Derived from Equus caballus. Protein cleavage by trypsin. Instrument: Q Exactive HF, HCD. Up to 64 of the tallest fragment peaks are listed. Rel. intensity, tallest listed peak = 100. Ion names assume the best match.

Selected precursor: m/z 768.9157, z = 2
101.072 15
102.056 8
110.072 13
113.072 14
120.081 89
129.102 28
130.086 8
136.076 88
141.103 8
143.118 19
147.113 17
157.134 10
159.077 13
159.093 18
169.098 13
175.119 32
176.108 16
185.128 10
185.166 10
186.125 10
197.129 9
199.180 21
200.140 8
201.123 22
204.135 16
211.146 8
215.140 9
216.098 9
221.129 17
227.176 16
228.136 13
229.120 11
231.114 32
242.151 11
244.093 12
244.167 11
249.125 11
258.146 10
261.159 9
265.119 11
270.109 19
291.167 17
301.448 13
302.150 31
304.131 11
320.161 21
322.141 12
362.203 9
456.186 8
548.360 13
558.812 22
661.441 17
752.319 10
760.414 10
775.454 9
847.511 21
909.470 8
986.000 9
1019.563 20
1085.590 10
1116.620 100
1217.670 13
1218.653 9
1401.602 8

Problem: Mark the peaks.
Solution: 175.119 [y1], 548.360 [y4], 661.441 [y5], 847.511 [y6], 1019.563 [y7], 1116.620 [y8], 558.812 [y8^2+], 1217.670 [y9], 320.161 [b3], 302.150 [b3-H2O], 129.102 [a2], 199.180 [int LL-CO], 227.176 [int LL], 261.159 [int IF], 265.119 [int YT], 270.109 [int PD[Carbamidomethyl]], 304.131 [int GYT-H2O], 322.141 [int GYT], 456.186 [int PD[Carbamidomethyl]W], 120.081 [imm. F], 136.076 [imm. Y], 159.093 [imm. W]

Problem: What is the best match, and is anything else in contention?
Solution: VGYTPD[Carbamidomethyl]WIFLLR (confidence 90%)

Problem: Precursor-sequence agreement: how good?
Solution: Compared with the calculated m/z (768.9141), the error amounts to +2.1 ppm.

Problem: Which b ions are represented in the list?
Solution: b3.

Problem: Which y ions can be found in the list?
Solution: y1, y4, y5, y6, y7, y8 and y9.